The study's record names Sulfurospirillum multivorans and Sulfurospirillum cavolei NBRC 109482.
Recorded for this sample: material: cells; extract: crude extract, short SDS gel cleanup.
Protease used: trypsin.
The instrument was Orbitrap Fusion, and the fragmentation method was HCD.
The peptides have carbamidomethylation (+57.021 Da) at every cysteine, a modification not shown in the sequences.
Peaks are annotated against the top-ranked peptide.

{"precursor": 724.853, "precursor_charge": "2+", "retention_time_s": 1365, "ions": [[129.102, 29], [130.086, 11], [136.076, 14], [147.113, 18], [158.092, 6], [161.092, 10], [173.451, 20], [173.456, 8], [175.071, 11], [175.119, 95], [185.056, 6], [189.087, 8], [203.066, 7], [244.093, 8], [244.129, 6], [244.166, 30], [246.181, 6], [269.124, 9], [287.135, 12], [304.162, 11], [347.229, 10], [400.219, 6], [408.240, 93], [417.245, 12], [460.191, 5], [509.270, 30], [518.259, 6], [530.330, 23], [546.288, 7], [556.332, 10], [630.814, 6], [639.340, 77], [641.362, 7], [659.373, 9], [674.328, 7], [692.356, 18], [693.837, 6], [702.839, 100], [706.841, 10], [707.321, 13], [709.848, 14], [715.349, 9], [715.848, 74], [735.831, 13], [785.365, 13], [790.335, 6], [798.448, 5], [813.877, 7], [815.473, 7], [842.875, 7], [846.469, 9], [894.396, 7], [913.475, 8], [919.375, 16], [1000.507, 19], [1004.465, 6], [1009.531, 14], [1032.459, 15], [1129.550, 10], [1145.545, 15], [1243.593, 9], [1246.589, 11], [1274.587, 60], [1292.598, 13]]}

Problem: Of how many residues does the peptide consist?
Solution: A total of 12 residues.

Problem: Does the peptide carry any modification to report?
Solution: Modifications to report: none.

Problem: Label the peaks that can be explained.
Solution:
175.119 → y1 +R
304.162 → y2 +E
417.245 → y3 +L
530.330 → y4 +I
659.373 → y5 +E
815.473 → y6 +R
408.240 → y6++
509.270 → y8++ +SD
630.814 → y10++ +NE
674.328 → y11++ +S
189.087 → b2 +TS
790.335 → b7
919.375 → b8 +E
460.191 → b8++
1032.459 → b9 +I
1145.545 → b10 +L
1274.587 → b11 +E
158.092 → y1-NH3
287.135 → y2-NH3
400.219 → y3-NH3
641.362 → y5-H2O
798.448 → y6-NH3
913.475 → y7-NH3
1000.507 → y8-NH3
1129.550 → y9-NH3
1243.593 → y10-NH3
161.092 → a2
1004.465 → a9
1246.589 → a11
715.848 → precursor-H2O++
175.071 → SD-CO internal
185.056 → SD-H2O internal
203.066 → SD internal
244.093 → NE internal

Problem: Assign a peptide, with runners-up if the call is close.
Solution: TSNESDREILER (99%)